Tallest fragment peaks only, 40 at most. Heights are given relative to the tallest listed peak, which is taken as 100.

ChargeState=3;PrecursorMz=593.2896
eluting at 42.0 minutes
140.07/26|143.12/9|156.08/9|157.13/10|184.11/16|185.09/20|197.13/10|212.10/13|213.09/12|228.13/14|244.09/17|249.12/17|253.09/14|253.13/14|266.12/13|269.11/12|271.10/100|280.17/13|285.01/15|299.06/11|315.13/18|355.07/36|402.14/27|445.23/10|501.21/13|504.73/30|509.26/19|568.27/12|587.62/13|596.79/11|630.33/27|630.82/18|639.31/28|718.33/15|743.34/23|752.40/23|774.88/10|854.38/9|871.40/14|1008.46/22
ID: QTLNEAIHQLEVMHD
ID confidence: secure, 99%
Mass error: +0.3 ppm
Explained intensity: 67%
Order not fixed by the main ion series: Q1-T2, N4-E5, A6-I7, L10-E11, H14-D15
Identified fragments: 212.10 = b2-H2O | 213.09 = b2-NH3 | 228.13 = LN internal | 244.09 = NE internal | 253.09 = y2-H2O | 266.12 = HQ internal | 269.11 = MH internal | 271.10 = y2 | 315.13 = NEA internal | 402.14 = y3 | 445.23 = b8-H2O^2+ | 501.21 = y4 | 504.73 = y8^2+ | 509.26 = b9-H2O^2+ | 568.27 = b5-H2O | 596.79 = y10^2+ | 630.82 = b11-NH3^2+ | 639.31 = b6-H2O | 718.33 = y12^2+ | 743.34 = y6 | 752.40 = b7-H2O | 774.88 = y13^2+ | 854.38 = y7-NH3 | 871.40 = y7 | 1008.46 = y8

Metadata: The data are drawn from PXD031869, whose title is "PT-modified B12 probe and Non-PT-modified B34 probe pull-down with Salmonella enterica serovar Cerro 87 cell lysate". Species: Salmonella enterica subsp. enterica serovar Cerro. Experimental condition: strain: Cerro 87; material: cell lysate pull-down; medium: LB; treatment: PT-modified DNA probe B12 pull-down. The proteins underwent trypsin digestion. Source instrument: Q Exactive.